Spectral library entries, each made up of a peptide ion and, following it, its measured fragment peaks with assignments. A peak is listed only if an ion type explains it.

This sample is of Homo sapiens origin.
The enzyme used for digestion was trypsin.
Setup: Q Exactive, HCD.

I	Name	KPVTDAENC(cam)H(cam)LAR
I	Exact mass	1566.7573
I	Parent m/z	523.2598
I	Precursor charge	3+
# m/z (Th)	Abund %	Annotation
110.072	12.6	H immonium
133.042	5.3	C(cam) immonium
158.092	4.8	y1-NH3+
169.133	100.0	internal PV-CO
173.128	5.7	internal VT-CO
175.119	32.0	y1+
189.085	2.4	internal TD-CO
197.128	55.0	internal PV
201.087	2.1	internal AE
201.122	4.7	internal VT
209.128	7.9	b2-NH3+
217.082	8.5	internal TD
226.154	11.9	b2+
246.156	28.3	y2+
277.165	8.7	y4++
288.118	9.3	internal TDA
298.175	9.6	internal PVT
307.212	14.6	b3-H2O+
316.151	2.6	internal VTD
325.223	5.6	b3+
357.178	5.5	y5++
359.240	27.3	y3+
413.203	10.6	internal PVTD
414.201	12.1	y6++
417.164	2.7	internal TDAE
478.721	6.5	y7++
480.562	16.6	y12+++
484.242	5.0	internal PVTDA
505.727	2.8	y8-NH3++
514.239	29.8	y8++
517.256	18.6	precursor-H2O+++
553.321	23.4	y4+
571.754	18.1	y9++
613.273	10.0	y10-H2O++
613.764	12.0	y10-NH3++
622.277	74.9	y10++
662.806	4.5	y11-H2O++
671.811	21.1	y11++
711.831	11.9	y12-NH3++
713.347	11.8	y5+
720.338	41.4	y12++
827.393	20.9	y6+
956.431	15.2	y7+
998.416	2.5	b9-NH3+
1027.469	15.8	y8+
1142.499	17.4	y9+
1226.529	5.1	y10-NH3+
1243.548	34.0	y10+
1342.625	2.3	y11+
Estimated probability: 0.90

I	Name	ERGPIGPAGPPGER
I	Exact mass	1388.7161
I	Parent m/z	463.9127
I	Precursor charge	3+
# m/z (Th)	Abund %	Annotation
127.087	34.3	internal GP-CO
129.065	3.2	internal AG
141.102	18.9	internal PA-CO
155.081	31.6	internal GP
169.097	10.6	internal PA
175.119	23.6	y1+
212.102	2.0	b4-NH3++
220.615	2.2	b4++
226.118	11.6	internal GPA
229.621	7.6	y4++
269.123	3.5	b2-NH3+
278.148	32.3	y5++
283.139	3.1	internal GPAG
286.151	2.9	b2+
305.668	2.3	b6++
343.172	5.5	b3+
345.187	2.0	b7-H2O++
354.194	12.3	b7++
380.709	2.9	b8-H2O++
389.716	3.0	b8++
390.703	18.5	y8++
410.206	2.1	y9-H2O++
441.209	5.9	y4-NH3+
458.235	75.9	y4+
525.314	22.8	a5+
535.297	2.0	b5-H2O+
538.265	2.3	y5-NH3+
553.310	20.5	b5+
555.288	66.6	y5+
582.338	9.4	a6+
592.320	7.8	b6-H2O+
610.329	100.0	b6+
612.310	81.5	y6+
683.346	53.4	y7+
750.422	8.5	a8+
778.420	8.3	b8+
780.399	8.8	y8+
807.448	8.9	a9+
835.438	23.8	b9+
837.428	9.9	y9+
Estimated probability: 0.99